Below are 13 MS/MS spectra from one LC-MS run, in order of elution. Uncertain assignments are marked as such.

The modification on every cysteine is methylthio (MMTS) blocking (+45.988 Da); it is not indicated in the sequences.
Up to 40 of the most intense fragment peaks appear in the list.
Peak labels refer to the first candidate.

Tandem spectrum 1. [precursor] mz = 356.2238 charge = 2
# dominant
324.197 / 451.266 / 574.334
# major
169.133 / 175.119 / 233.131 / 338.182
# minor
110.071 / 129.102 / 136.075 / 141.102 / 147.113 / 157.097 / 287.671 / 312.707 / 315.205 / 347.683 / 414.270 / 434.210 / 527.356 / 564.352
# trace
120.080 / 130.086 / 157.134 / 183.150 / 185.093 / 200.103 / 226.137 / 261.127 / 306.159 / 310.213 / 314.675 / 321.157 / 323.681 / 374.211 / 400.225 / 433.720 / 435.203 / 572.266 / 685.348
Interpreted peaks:
y1-H2O 129.102
y1-NH3 130.086
y1 147.113
a2 157.097
b2 185.093
y6++ 312.707
y3 315.205
y4 414.270
y5 527.356
Best candidate: SPLVPAK, 0.90

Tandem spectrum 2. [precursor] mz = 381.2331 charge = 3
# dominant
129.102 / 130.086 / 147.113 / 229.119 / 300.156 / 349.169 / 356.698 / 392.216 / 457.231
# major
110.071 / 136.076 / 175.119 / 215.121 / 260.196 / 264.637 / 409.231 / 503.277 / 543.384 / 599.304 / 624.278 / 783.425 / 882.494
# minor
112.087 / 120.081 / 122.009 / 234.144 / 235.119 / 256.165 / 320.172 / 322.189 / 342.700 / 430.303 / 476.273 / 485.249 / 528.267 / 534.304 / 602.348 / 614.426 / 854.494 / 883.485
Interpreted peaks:
Imm-H 110.071
Imm-R-NH3 112.087
y1-H2O 129.102
y1-NH3 130.086
Imm-Y 136.076
y1 147.113
b3++ 229.119
internal-AAL 256.165
y2 260.196
b4++ 264.637
b5++ 300.156
b2 320.172
b6++ 356.698
b7++ 392.216
y4 430.303
b3 457.231
b4 528.267
y5 543.384
b5 599.304
y6 614.426
b7 783.425
a8 854.494
b8 882.494
Best candidate: RYHAALAVIK, 0.99

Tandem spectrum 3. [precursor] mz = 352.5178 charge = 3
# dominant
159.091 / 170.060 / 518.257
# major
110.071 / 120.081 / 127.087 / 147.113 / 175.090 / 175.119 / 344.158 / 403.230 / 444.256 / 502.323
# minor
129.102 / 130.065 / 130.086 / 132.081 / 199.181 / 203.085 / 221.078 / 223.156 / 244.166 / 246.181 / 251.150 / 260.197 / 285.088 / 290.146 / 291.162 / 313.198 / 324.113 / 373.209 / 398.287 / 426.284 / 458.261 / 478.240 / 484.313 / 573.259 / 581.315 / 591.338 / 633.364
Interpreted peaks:
Imm-H 110.071
y1-H2O 129.102
y1-NH3 130.086
y1 147.113
a2 221.078
y2 246.181
y4 458.261
Best candidate: VCVLHPDVK, 0.90

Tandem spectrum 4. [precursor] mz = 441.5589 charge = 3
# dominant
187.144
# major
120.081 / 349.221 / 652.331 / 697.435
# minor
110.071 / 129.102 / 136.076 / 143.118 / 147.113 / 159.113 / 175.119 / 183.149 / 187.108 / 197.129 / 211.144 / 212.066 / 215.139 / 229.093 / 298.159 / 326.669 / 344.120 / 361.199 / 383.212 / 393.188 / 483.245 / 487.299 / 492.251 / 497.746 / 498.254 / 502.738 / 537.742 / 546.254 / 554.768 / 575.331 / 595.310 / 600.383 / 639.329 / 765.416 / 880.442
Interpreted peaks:
Imm-H 110.071
y1 175.119
a2 187.144
b2-H2O 197.129
b2 215.139
internal-NN 229.093
y4++ 298.159
y5++ 326.669
internal-NND 344.120
y2 361.199
y6++ 383.212
y8++ 497.746
y3 498.254
y9-NH3++ 546.254
y9++ 554.768
y4 595.310
y5 652.331
y6 765.416
y7 880.442
Best candidate: TLNNDLGPHWR, 0.99

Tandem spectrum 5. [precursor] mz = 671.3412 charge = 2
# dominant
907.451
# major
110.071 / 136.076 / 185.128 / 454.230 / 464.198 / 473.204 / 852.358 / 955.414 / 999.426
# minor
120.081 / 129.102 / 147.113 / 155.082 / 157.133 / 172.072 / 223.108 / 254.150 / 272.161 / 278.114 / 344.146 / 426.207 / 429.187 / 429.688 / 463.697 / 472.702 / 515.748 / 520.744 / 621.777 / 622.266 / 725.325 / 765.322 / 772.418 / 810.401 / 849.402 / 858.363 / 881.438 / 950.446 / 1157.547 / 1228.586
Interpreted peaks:
Imm-F 120.081
y1-H2O 129.102
Imm-Y 136.076
y1 147.113
a2 157.133
b2 185.128
b3-H2O 254.150
b3 272.161
y8++ 454.230
y7 810.401
y8 907.451
y10 1157.547
y11 1228.586
Best candidate: IASYPAEQFTSK, 0.99

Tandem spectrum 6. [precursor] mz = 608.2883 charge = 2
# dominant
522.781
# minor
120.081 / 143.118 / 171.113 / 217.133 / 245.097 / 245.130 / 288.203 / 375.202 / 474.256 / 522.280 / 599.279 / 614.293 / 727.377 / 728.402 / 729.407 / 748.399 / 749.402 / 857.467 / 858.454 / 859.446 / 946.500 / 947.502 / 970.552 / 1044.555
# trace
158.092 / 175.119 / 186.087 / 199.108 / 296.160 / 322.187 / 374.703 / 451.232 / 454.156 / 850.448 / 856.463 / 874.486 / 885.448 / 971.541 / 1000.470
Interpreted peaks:
Imm-F 120.081
y1-NH3 158.092
y1 175.119
y2 322.187
y3 451.232
precursor-H2O++ 599.279
y4 614.293
y5 727.377
y7 885.448
y8 1000.470
Best candidate: QSDGTLYEFR, 0.99

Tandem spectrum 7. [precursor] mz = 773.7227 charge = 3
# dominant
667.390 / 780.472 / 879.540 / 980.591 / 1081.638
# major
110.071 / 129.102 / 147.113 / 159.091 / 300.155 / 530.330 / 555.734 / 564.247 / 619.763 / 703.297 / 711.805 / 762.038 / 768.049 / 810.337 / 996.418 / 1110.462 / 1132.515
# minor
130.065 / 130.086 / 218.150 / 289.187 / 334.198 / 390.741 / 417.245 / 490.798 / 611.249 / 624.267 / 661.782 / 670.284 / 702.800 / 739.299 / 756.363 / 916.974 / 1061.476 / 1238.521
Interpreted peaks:
Imm-H 110.071
y1-H2O 129.102
y1-NH3 130.086
y1 147.113
Imm-W 159.091
y2 218.150
y3 289.187
y6++ 334.198
y7++ 390.741
y4 417.245
y9++ 490.798
y5 530.330
b10++ 555.734
b11-NH3++ 611.249
b11++ 619.763
y6 667.390
b12++ 670.284
b13-H2O++ 711.805
b7 739.299
precursor-NH3+++ 768.049
y7 780.472
b8 810.337
y8 879.540
y16++ 916.974
y9 980.591
b9 996.418
y10 1081.638
b10 1110.462
b11 1238.521
Best candidate: SGVDQHDAWNQTTVIHLQAAK, 0.99

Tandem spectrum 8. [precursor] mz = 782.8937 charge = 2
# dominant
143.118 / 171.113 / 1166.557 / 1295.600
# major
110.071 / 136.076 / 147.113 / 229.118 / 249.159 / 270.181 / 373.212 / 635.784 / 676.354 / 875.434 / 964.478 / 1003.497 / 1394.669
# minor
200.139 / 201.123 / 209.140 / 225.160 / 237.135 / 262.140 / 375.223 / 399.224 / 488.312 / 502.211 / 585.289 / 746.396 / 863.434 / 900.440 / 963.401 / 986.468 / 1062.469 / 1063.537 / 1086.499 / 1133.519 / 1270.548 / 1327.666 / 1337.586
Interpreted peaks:
Imm-Y 136.076
a2 143.118
y1 147.113
b2 171.113
internal-VE-CO 201.123
internal-VE 229.118
y2 262.140
b3 270.181
y3 375.223
b4 399.224
y4 488.312
y6 746.396
y7 875.434
y8-NH3 986.468
y8 1003.497
y9 1166.557
y10 1295.600
y11 1394.669
Best candidate: AVVEYQEEELLDK, 0.99

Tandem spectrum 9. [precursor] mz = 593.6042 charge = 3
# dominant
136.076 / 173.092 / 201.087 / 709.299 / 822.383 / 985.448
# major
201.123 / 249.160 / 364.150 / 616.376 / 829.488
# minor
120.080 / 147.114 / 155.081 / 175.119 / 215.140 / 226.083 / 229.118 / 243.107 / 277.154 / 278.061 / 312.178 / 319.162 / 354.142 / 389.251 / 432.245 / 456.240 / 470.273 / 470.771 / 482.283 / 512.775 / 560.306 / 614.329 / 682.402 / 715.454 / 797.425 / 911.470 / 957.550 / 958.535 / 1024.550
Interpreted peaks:
Imm-Y 136.076
y1 175.119
b2-H2O 226.083
y2 312.178
b3-H2O 354.142
y8++ 456.240
y4 482.283
y9++ 512.775
y6 682.402
y7 797.425
y8 911.470
y9 1024.550
Best candidate: ENQCAYINDSIGLHR, 0.99
Further peaks fit a co-eluting peptide: AEYLCQIGDK, 2+, precursor 593.27. Ions: y1 147.114, b2 201.087, y3 319.162, b3 364.150, y4 432.245, y5 560.306, y6 709.299, y7 822.383, y8 985.448

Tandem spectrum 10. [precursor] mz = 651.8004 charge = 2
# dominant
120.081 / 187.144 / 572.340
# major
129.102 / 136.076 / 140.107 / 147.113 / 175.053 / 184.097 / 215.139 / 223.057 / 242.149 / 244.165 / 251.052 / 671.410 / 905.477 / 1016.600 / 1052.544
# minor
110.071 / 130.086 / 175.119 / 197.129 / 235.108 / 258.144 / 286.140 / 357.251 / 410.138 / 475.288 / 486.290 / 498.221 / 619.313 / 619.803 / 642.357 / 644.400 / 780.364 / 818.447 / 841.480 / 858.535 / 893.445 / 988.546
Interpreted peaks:
Imm-F 120.081
y1-H2O 129.102
y1-NH3 130.086
y1 147.113
internal-VP 197.129
a2 223.057
internal-FS 235.108
internal-LQ 242.149
b2 251.052
y2-NH3 258.144
y4 475.288
y5 572.340
precursor-CH4SO++ 619.803
y6 671.410
y7 818.447
y8-CH4SO 841.480
y8 905.477
y9-CH4SO 988.546
y9 1052.544
Best candidate: TCFSM(ox)VPSLQK, 0.99

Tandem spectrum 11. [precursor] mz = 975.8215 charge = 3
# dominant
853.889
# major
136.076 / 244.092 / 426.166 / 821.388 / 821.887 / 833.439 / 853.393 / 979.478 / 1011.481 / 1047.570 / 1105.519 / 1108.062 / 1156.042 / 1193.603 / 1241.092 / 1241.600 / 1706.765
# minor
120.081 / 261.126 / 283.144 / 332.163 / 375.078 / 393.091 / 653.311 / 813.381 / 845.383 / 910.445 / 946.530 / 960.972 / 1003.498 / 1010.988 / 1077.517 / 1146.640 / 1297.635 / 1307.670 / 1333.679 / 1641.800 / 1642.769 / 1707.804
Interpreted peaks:
b2 261.126
b3 332.163
y20++ 1105.519
y21++ 1156.042
b12 1193.603
y23++ 1241.092
y23++ isotope 1241.600
y24++ 1297.635
Best candidate: M(ox)LALGITGPEGHELCRPEAVEAEATLR, 0.60

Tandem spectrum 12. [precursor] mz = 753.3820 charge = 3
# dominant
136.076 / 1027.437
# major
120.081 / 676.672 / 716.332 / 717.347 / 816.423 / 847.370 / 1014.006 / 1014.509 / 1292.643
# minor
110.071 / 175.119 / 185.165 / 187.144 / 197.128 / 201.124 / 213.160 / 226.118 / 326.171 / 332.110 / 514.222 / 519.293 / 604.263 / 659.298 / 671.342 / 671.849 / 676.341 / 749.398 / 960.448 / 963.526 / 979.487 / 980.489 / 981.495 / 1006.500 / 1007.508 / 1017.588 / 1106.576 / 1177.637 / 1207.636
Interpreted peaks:
y1 175.119
b2 201.124
y7 716.332
y8 847.370
y9 960.448
Best candidate: LSSISGIMGPGLNAIMGPQDGSR, 0.90

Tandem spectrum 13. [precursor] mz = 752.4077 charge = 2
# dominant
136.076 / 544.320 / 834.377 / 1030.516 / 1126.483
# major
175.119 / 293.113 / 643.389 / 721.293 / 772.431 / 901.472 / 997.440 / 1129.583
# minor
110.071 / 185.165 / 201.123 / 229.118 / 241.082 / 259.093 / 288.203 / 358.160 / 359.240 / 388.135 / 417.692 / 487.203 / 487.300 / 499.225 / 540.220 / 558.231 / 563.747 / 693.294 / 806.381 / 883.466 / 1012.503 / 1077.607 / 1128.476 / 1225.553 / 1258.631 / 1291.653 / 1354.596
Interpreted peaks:
y1 175.119
a2 185.165
y2 288.203
y12 1291.653
Best candidate: IVSCGNAIIAEVLR, 0.60

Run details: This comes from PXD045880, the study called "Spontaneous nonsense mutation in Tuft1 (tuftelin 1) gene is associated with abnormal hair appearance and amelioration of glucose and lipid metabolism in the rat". Material from Rattus norvegicus was analysed. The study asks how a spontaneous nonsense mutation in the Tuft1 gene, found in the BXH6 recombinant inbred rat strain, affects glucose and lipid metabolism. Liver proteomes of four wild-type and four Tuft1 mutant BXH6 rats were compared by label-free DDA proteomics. Recorded for this sample: strain: BXH6 recombinant inbred; material: liver; genotype: Tuft1 nonsense mutant. The protein sample was treated with trypsin for digestion. Instrument: Orbitrap Exploris 480 (fragmentation by HCD).